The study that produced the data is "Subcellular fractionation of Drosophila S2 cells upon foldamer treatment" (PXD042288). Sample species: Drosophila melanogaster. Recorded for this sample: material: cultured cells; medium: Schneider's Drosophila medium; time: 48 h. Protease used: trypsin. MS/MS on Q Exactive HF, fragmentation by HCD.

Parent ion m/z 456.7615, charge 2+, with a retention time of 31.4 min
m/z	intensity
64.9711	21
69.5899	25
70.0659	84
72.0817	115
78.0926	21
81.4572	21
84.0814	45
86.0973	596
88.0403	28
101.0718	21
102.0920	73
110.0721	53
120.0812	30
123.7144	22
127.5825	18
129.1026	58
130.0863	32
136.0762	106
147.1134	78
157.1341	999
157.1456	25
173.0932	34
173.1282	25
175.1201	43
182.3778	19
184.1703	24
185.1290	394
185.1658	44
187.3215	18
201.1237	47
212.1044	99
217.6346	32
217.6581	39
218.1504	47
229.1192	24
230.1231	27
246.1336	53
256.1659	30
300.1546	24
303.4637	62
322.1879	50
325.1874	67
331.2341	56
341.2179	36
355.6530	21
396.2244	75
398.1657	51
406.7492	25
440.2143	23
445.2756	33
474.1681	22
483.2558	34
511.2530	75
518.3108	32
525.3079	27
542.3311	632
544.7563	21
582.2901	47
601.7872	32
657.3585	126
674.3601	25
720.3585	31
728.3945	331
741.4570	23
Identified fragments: immonium P = 70.07, immonium K-NH3 = 84.08, immonium L/I = 86.10, immonium D = 88.04, y_1-H2O = 129.10, y_1-NH3 = 130.09, y_1 = 147.11, a_2 = 157.13, b_2 = 185.13, y_2-NH3 = 201.12, int(PN) = 212.10, y_2 = 218.15, b_3 = 256.17, int(LAD) = 300.15, int(PNI) = 325.19, y_3 = 331.23, int(PNIA) = 396.22, int(ADPN) = 398.17, int(DPNI) = 440.21, y_4 = 445.28, y_5-NH3 = 525.31, y_5 = 542.33, b_6 = 582.29, y_6 = 657.36, y_7 = 728.39
Candidate peptides:
  ALADPNIAK | very high, 99%
Chemical formula: C40H69N11O13
Precursor error: +0.9 ppm
Bond coverage: 7 of 8
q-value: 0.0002
Observed mass: 911.508 Da
Order not shown by the fragments: A1-L2